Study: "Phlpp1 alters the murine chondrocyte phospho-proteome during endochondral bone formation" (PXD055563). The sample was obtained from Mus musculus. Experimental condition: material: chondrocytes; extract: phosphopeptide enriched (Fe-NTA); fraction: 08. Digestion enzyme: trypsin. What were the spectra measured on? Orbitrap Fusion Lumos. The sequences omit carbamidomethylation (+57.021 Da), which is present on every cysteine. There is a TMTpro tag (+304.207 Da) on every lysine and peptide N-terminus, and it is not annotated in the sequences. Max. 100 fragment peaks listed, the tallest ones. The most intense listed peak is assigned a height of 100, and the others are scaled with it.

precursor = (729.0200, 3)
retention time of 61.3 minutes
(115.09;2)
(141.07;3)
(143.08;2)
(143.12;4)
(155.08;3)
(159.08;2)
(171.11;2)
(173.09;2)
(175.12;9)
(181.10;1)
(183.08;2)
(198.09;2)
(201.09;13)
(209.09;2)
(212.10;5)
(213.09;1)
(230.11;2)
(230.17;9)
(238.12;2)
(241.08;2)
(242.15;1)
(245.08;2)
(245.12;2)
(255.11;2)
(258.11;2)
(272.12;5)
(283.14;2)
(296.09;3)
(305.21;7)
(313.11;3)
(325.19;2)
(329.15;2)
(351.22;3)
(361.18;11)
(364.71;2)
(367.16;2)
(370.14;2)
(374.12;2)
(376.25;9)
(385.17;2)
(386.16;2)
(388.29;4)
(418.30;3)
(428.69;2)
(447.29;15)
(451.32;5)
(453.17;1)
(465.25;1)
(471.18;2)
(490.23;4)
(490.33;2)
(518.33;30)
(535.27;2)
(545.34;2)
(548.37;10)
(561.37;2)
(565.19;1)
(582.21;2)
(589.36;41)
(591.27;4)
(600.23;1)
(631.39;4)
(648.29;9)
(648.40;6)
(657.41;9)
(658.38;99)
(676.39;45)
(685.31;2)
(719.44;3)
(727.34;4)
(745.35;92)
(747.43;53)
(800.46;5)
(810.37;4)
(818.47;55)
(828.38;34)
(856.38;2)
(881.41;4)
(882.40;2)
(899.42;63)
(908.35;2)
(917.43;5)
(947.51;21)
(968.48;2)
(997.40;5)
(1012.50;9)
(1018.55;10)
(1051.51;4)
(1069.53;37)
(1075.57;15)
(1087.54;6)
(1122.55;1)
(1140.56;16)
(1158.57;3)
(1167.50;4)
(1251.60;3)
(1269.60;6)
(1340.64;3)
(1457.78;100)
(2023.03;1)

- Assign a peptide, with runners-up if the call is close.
  AAAASAAEAGIAT[+79.9663]PGTEGER
Estimated confidence: secure, 99%
Not ruled out: n/a

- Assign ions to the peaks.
  * 115.09 = internal AA-CO
* 141.07 = internal AS-H2O
* 143.08 = internal AA
* 143.12 = internal GI-CO
* 155.08 = internal PG
* 159.08 = internal AS
* 171.11 = internal GI
* 173.09 = internal AE-CO
* 175.12 = y1
* 181.10 = y3++
* 183.08 = internal AE-H2O
* 201.09 = internal AE
* 212.10 = internal AAS-H2O
* 230.11 = internal AAS
* 242.15 = internal AGI
* 258.11 = internal EAG
* 272.12 = internal AAE
* 305.21 = cleaved tag
* 329.15 = internal AEAG
* 361.18 = y3
* 376.25 = b1
* 385.17 = internal PGTE
* 447.29 = b2
* 490.23 = y4
* 490.33 = a3
* 518.33 = b3
* 535.27 = y11-H3PO4++
* 561.37 = a4
* 589.36 = b4
* 591.27 = y5
* 648.29 = y6
* 648.40 = a5
* 658.38 = b5-H2O
* 676.39 = b5
* 719.44 = a6
* 727.34 = y7-H2O
* 745.35 = y7
* 747.43 = b6
* 800.46 = b7-H2O
* 818.47 = b7
* 828.38 = y8-H3PO4
* 899.42 = y9-H3PO4
* 908.35 = y8-H2O
* 947.51 = b8
* 997.40 = y9
* 1012.50 = y10-H3PO4
* 1018.55 = b9
* 1069.53 = y11-H3PO4
* 1075.57 = b10
* 1140.56 = y12-H3PO4
* 1167.50 = y11
* 1269.60 = y13-H3PO4
* 1340.64 = y14-H3PO4

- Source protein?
  Isoform Rpn10B of 26S proteasome non-ATPase regulatory subunit 4 (Psmd4, O35226-2), residues 238 to 257 (other genes whose proteins hold it: 2).

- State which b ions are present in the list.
  b1, b2, b3, b4, b5, b6, b7, b8, b9 and b10.

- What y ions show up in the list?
  y1, y3, y4, y5, y6, y7, y9 and y11.